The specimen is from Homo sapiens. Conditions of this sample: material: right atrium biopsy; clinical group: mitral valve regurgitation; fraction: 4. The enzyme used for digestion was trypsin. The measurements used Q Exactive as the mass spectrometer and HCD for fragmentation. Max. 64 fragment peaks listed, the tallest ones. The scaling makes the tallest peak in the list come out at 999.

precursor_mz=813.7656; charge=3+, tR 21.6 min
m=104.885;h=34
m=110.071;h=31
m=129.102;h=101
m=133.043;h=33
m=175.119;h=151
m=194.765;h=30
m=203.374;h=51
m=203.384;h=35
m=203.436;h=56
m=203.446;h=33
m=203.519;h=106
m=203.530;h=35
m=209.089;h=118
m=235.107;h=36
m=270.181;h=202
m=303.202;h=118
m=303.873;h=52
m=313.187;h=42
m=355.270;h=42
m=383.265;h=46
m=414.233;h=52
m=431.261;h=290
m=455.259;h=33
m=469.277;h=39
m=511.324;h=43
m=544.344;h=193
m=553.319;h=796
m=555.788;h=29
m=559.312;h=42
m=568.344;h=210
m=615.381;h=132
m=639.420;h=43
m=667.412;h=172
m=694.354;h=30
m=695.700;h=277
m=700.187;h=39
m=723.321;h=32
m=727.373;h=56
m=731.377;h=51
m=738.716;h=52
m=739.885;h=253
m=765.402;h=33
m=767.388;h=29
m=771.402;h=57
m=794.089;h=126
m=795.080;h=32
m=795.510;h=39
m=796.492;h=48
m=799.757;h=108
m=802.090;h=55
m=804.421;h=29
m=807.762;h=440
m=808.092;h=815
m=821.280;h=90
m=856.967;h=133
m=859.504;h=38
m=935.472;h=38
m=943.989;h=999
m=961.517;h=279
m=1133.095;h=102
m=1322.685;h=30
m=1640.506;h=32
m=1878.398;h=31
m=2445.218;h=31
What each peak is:
b17^2	943.989
prec-NH3^3	808.092
y5	553.319
prec-H2O^3	807.762
y9	961.517
y19^3	695.700
b13^2	739.885
y1	175.119
y16^2	856.967
b21^2	1133.095
b6	727.373
y20^3	738.716
b13-NH3^2	731.377
y10^2	559.312
b8-NH3	935.472
H immonium	110.071
b12	1322.685
Potential peptides:
1. KPESREPQGALERPPVDHGLAR	toss-up, 60%
2. another sequence or form	toss-up, 40%
Measured neutral mass: 2438.275 Da